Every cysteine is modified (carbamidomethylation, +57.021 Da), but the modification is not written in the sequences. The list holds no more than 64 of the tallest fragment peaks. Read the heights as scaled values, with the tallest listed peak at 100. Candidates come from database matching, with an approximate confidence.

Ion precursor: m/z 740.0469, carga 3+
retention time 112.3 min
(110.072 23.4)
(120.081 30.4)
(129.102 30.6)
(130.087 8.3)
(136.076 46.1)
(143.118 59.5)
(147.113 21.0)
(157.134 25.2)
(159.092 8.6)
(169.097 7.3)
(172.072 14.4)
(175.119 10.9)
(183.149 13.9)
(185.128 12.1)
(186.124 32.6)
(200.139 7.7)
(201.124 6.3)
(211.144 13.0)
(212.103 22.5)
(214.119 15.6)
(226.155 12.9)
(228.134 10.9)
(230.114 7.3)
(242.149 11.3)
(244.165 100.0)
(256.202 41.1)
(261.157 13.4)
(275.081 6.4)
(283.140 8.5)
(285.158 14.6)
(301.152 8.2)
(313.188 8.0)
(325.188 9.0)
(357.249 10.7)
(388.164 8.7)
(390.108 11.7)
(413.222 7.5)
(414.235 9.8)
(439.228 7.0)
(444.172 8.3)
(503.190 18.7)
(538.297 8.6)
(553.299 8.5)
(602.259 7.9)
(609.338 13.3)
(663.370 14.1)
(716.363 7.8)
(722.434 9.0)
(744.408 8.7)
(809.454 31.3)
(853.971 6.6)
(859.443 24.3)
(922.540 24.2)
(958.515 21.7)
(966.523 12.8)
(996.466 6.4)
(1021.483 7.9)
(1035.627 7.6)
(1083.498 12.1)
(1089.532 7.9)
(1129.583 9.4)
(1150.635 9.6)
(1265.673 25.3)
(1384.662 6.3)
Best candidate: AIGATPIVGGEYMVDCNLIPK (prob. 99%)
Molecular formula: C98H160N24O30S2
Theoretical neutral mass: 2217.1174 Da
Matched intensity: 44%
Bond coverage: 12 of 20
Measured neutral mass: 2217.119 Da
Annotation: 147.113: y1, 244.165: y2, 357.249: y3, 744.408: y6, 859.443: y7, 1089.532: y9, 716.363: y20(3+), 185.128: b2, 242.149: b3, 313.188: b4, 414.235: b5, 966.523: b11, 1129.583: b12, 129.102: y1-18, 130.087: y1-17, 226.155: y2-18, 157.134: a2, 212.103: GAT-18 internal, 214.119: VGG internal, 230.114: GAT internal, 388.164: CNL internal, 390.108: DCN internal, 503.190: DCNL internal, 553.299: PIVGGE internal, 136.076: imm(Y)

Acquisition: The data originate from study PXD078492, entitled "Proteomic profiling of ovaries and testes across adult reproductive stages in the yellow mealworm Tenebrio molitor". The material is from Tenebrio molitor. Recorded for this sample: material: ovary; time: 1 days post-eclosion. Peptides were generated by digestion with trypsin. The spectra come from Q Exactive HF, and fragmentation was by HCD.